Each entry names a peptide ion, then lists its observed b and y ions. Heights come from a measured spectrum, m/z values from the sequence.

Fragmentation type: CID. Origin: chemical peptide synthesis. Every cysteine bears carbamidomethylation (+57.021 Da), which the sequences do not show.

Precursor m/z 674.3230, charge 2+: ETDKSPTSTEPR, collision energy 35
(272.1717,30) y2 | (345.6745,3) y6++ | (346.1245,3) b3 | (401.2143,1) y3 | (474.2195,9) b4 | (501.7644,11) y9++ | (561.2515,20) b5 | (587.2672,1) b11++ | (589.2940,6) y5 | (658.3043,2) b6
(690.3417,4) y6 | (759.3519,1) b7 | (787.3945,100) y7 | (846.3840,1) b8 | (874.4265,53) y8 | (947.4316,1) b9 | (1002.5214,3) y9 | (1076.4742,18) b10 | (1117.5483,2) y10 | (1173.5270,1) b11

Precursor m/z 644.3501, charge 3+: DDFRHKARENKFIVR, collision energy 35
(194.1394,1) y3++ | (231.0612,1) b2 | (274.1874,3) y2 | (336.1484,1) b5++ | (378.1296,8) b3 | (387.2714,4) y3 | (400.1959,2) b6++ | (435.7145,3) b7++ | (453.2638,3) y7++ | (531.3143,12) y8++
(534.2307,29) b4 | (534.3398,29) y4 | (566.8329,19) y9++ | (578.2863,13) b9++ | (630.8804,16) y10++ | (635.3078,44) b10++ | (662.4348,16) y5 | (671.2896,2) b5 | (699.3553,100) b11++ | (699.4099,100) y11++
(772.8895,14) b12++ | (776.4777,13) y6 | (777.4604,11) y12++ | (799.3846,5) b6 | (829.4315,16) b13++ | (870.4217,28) b7 | (878.9657,56) b14++ | (905.5203,16) y7 | (908.5081,2) y14++ | (1026.5228,1) b8
(1061.6215,3) y8 | (1132.6586,2) y9 | (1155.5654,1) b9 | (1269.6083,1) b10 | (1397.7032,1) b11 | (1397.8124,1) y11 | (1553.9136,1) y12

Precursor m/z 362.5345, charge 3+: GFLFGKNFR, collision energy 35
(161.5973,1) y2++ | (175.1190,2) y1 | (205.0972,53) b2 | (218.6188,1) y3++ | (282.6663,1) y4++ | (311.1770,18) y5++ | (318.1812,16) b3 | (322.1874,2) y2 | (325.6867,2) b6++ | (384.7112,100) y6++
(436.2303,6) y3 | (456.2423,1) b8++ | (465.2496,3) b4 | (514.7874,3) y8++ | (522.2711,1) b5 | (564.3253,1) y4 | (621.3467,2) y5 | (650.3661,1) b6 | (764.4090,1) b7 | (768.4152,1) y6

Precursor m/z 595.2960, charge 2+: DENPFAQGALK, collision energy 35
(245.0768,20) b2 | (258.6606,1) y5++ | (260.1969,4) y2 | (294.1792,1) y6++ | (331.2340,4) y3 | (359.1198,19) b3 | (367.7134,1) y7++ | (388.2554,14) y4 | (416.2398,12) y8++ | (456.1725,4) b4
(473.2613,42) y9++ | (516.3140,12) y5 | (537.7825,2) y10++ | (587.3511,12) y6 | (603.2409,1) b5 | (674.2780,7) b6 | (734.4196,7) y7 | (802.3366,7) b7 | (831.4723,100) y8 | (859.3581,1) b8
(930.3952,5) b9 | (945.5153,26) y9 | (1043.4792,8) b10

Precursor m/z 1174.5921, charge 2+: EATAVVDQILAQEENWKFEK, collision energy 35
(373.1718,3) b4 | (423.2238,17) y3 | (472.2402,9) b5 | (551.3188,17) y4 | (571.3086,6) b6 | (654.8146,2) y10++ | (686.3356,7) b7 | (711.3566,3) y11++ | (737.3981,15) y5 | (767.8986,1) y12++
(814.3941,10) b8 | (831.9279,6) y13++ | (851.4410,24) y6 | (889.4414,11) y14++ | (927.4782,25) b9 | (938.9756,27) y15++ | (963.4838,8) b17++ | (980.4836,29) y7 | (988.5098,19) y16++ | (1024.0283,13) y17++
(1040.5623,13) b10 | (1074.5522,27) y18++ | (1101.5393,3) b19++ | (1109.5262,47) y8 | (1111.5994,18) b11 | (1237.5848,38) y9 | (1239.6580,12) b12 | (1308.6219,100) y10 | (1368.7006,5) b13 | (1421.7059,96) y11
(1497.7432,4) b14 | (1534.7900,28) y12 | (1611.7860,2) b15 | (1662.8486,25) y13 | (1777.8755,29) y14 | (1797.8654,8) b16 | (1876.9440,18) y15 | (1925.9603,2) b17 | (1976.0123,3) y16

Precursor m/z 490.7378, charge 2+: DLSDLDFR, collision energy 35
(175.1190,1) y1 | (229.1183,33) b2 | (275.6528,1) y4++ | (316.1503,8) b3 | (322.1874,14) y2 | (333.1663,1) y5++ | (376.6823,3) y6++ | (431.1772,6) b4 | (437.2143,18) y3 | (544.2613,9) b5
(550.2984,11) y4 | (659.2883,7) b6 | (665.3253,19) y5 | (752.3574,100) y6 | (806.3567,1) b7 | (865.4414,1) y7

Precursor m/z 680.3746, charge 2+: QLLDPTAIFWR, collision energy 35
(242.1499,6) b2 | (355.2340,10) b3 | (361.1983,8) y2 | (397.2214,1) y6++ | (445.7478,26) y7++ | (470.2609,14) b4 | (503.2613,9) y8++ | (508.2667,50) y3 | (559.8033,3) y9++ | (567.3137,2) b5
(616.3453,2) y10++ | (621.3508,23) y4 | (668.3614,1) b6 | (692.3879,12) y5 | (739.3985,4) b7 | (793.4355,4) y6 | (852.4825,11) b8 | (890.4883,100) y7 | (999.5510,3) b9 | (1005.5153,33) y8
(1118.5994,30) y9 | (1185.6302,2) b10 | (1231.6833,1) y10

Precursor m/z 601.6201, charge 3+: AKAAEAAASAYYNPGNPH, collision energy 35
(200.1394,1) b2 | (236.1317,1) b5++ | (253.1295,12) y2 | (261.1270,16) y5++ | (271.1765,2) b3 | (271.6503,2) b6++ | (307.1689,1) b7++ | (318.1484,6) y6++ | (342.2136,3) b4 | (342.6874,3) b8++
(367.1725,12) y3 | (386.2034,4) b9++ | (399.6801,10) y7++ | (421.7220,8) b10++ | (424.1939,8) y4 | (471.2562,6) b5 | (481.2118,19) y8++ | (503.2536,32) b11++ | (516.7303,7) y9++ | (521.2466,100) y5
(542.2933,10) b6 | (560.2463,8) y10++ | (584.7853,38) b12++ | (595.7649,2) y11++ | (613.3304,6) b7 | (631.2834,3) y12++ | (635.2896,57) y6 | (641.8068,60) b13++ | (684.3675,11) b8 | (690.3331,5) b14++
(718.8439,34) b15++ | (731.3233,3) y14++ | (766.8419,13) y15++ | (771.3995,7) b9 | (775.8654,47) b16++ | (798.3529,51) y7 | (802.3604,2) y16++ | (824.3917,9) b17++ | (842.4366,19) b10 | (866.4079,1) y17++
(961.4163,19) y8 | (1005.5000,12) b11 | (1032.4534,2) y9 | (1119.4854,1) y10 | (1168.5634,4) b12 | (1190.5225,1) y11 | (1261.5596,1) y12 | (1282.6062,4) b13

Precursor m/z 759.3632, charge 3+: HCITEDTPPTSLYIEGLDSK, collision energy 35
(234.1448,3) y2 | (260.1423,1) y5++ | (298.0968,1) b2 | (321.1392,1) b5++ | (349.1718,14) y3 | (378.6527,1) b6++ | (411.1809,2) b3 | (429.1765,3) b7++ | (462.2558,7) y4 | (462.7373,7) y8++
(477.7029,1) b8++ | (512.2286,3) b4 | (519.2773,29) y5 | (519.2793,29) y9++ | (526.2293,1) b9++ | (562.7953,2) y10++ | (576.7531,5) b10++ | (613.3192,4) y11++ | (641.2712,1) b5 | (648.3199,15) y6
(661.8455,2) y12++ | (676.8112,28) b12++ | (710.3719,100) y13++ | (761.4039,1) y7 | (814.8849,21) b14++ | (818.4092,1) y15++ | (857.3458,50) b7 | (879.4062,43) b15++ | (907.9169,10) b16++ | (924.4673,36) y8
(933.4544,2) y17++ | (964.4589,42) b17++ | (1021.9724,6) b18++ | (1037.5514,7) y9 | (1065.4884,7) b19++ | (1070.0117,1) y19++ | (1124.5834,2) y10 | (1152.4990,2) b10 | (1225.6311,1) y11 | (1239.5310,1) b11
(1322.6838,3) y12 | (1352.6151,1) b12 | (1419.7366,1) y13 | (1515.6785,1) b13

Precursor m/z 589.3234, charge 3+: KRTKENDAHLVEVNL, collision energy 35
(246.1448,6) y2 | (257.6766,1) b4++ | (285.2033,1) b2 | (322.1979,1) b5++ | (345.2133,2) y3 | (379.2194,1) b6++ | (386.2510,1) b3 | (412.2372,1) y7++ | (436.7329,3) b7++ | (472.2514,2) b8++
(474.2558,9) y4 | (505.2693,1) y9++ | (514.3460,2) b4 | (540.7809,7) b9++ | (562.2908,1) y10++ | (573.3243,1) y5 | (597.3229,6) b10++ | (643.3886,1) b5 | (646.8571,27) b11++ | (686.4083,1) y6
(711.3784,16) b12++ | (741.3834,1) y13++ | (757.4315,1) b6 | (760.9126,100) b13++ | (823.4672,1) y7 | (872.4584,1) b7 | (894.5043,1) y8 | (943.4955,1) b8 | (1009.5313,1) y9 | (1080.5544,1) b9
(1123.5742,1) y10 | (1193.6385,1) b10 | (1252.6168,1) y11

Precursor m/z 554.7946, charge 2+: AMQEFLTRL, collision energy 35
(203.0849,1) b2 | (288.2030,5) y2 | (325.2052,1) y5++ | (331.1435,2) b3 | (389.2507,9) y3 | (453.7558,12) y7++ | (460.1860,3) b4 | (489.2473,100) b8++ | (502.3347,7) y4 | (519.2761,1) y8++
(607.2545,3) b5 | (649.4032,6) y5 | (720.3385,5) b6 | (778.4457,7) y6 | (821.3862,3) b7 | (906.5043,5) y7 | (977.4873,4) b8 | (1037.5448,1) y8

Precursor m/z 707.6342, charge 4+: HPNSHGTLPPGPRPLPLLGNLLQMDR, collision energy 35
(211.0968,1) y3++ | (235.1190,2) b2 | (244.4455,1) b7+++ | (275.1261,1) y4++ | (282.1402,1) b8+++ | (287.1300,1) b5++ | (290.1459,2) y2 | (331.6682,2) y5++ | (346.8420,1) b10+++ | (349.1619,1) b3
(366.1646,5) b7++ | (388.2102,2) y6++ | (398.2001,1) b12+++ | (421.1864,9) y3 | (422.7067,10) b8++ | (436.1939,1) b4 | (445.2317,2) y7++ | (471.2330,6) b9++ | (473.7424,2) y8++ | (519.7594,3) b10++
(520.2794,3) b15+++ | (530.2844,3) y9++ | (545.9836,1) y14+++ | (548.2701,3) b11++ | (549.2449,27) y4 | (552.6304,5) b16+++ | (573.2528,4) b5 | (578.3345,3) y15+++ | (590.3250,9) b17+++ | (597.3417,2) y16+++
(628.0197,18) b18+++ | (630.2743,3) b6 | (635.3528,6) y11++ | (647.0269,20) b19+++ | (662.0435,100) y18+++ | (662.3290,100) y5 | (674.8471,3) b13++ | (685.0412,49) b20+++ | (699.7382,12) y19+++ | (722.7359,30) b21+++
(723.3735,19) b14++ | (731.3220,3) b7 | (733.4208,2) y20+++ | (740.4213,2) y13++ | (752.4279,3) y21+++ | (760.4305,2) b22+++ | (775.4131,7) y6 | (779.9155,5) b15++ | (803.1168,8) b23+++ | (818.4718,3) y14++
(827.1249,9) y23+++ | (828.4419,3) b16++ | (844.4060,18) b8 | (846.7969,8) b24+++ | (865.1392,3) y24+++ | (884.9839,34) b17++ | (885.1392,34) b25+++ | (889.4560,8) y7 | (895.5089,5) y16++ | (897.4902,7) y25+++
(941.4588,17) b9 | (941.5259,17) b18++ | (944.0353,9) y17++ | (946.4775,9) y8 | (970.0367,6) b19++ | (992.5616,26) y18++ | (1027.0581,23) b20++ | (1038.5116,1) b10 | (1049.1038,1) y19++ | (1059.5615,1) y9
(1083.6002,7) b21++ | (1095.5330,1) b11 | (1099.6276,1) y20++ | (1140.1422,1) b22++ | (1172.6456,1) y10 | (1192.5858,1) b12 | (1240.1837,1) y23++ | (1269.6918,1) b24++ | (1269.6984,1) y11 | (1445.7396,1) b14

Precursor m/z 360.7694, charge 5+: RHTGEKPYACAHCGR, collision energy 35
(132.4099,1) b3+++ | (147.5873,19) b2++ | (151.4170,1) b4+++ | (175.1190,5) y1 | (177.0815,1) y4+++ | (194.4312,1) b5+++ | (196.5892,8) y3++ | (198.1111,4) b3++ | (226.6219,1) b4++ | (232.1404,17) y2
(237.1295,1) b6+++ | (254.1041,2) y6+++ | (265.1186,11) y4++ | (269.4804,1) b7+++ | (291.1432,1) b5++ | (294.1673,61) b2 | (300.6372,5) y5++ | (323.8349,3) b8+++ | (332.1376,13) y8+++ | (347.5139,7) b9+++
(355.1906,1) b6++ | (364.4885,35) y9+++ | (380.6525,17) y6++ | (392.1711,76) y3 | (395.2150,10) b3 | (400.8575,3) b10+++ | (403.7170,2) b7++ | (407.1868,24) y10+++ | (416.1711,40) y7++ | (424.5365,1) b11+++
(450.2010,7) y11+++ | (452.2365,1) b4 | (469.2082,100) y12+++ | (485.2487,1) b8++ | (497.7027,25) y8++ | (502.8907,35) y13+++ | (520.7672,1) b9++ | (523.5663,1) b13+++ | (529.2300,9) y4 | (542.5735,1) b14+++
(546.2291,43) y9++ | (548.5770,1) y14+++ | (581.2791,4) b5 | (600.2671,8) y5 | (610.2766,4) y10++ | (636.3011,1) b11++ | (703.3086,1) y12++ | (704.8306,1) b12++ | (709.3740,1) b6 | (760.2977,2) y6
(784.8459,1) b13++ | (806.4268,1) b7 | (831.3348,1) y7 | (994.3982,1) y8 | (1091.4509,1) y9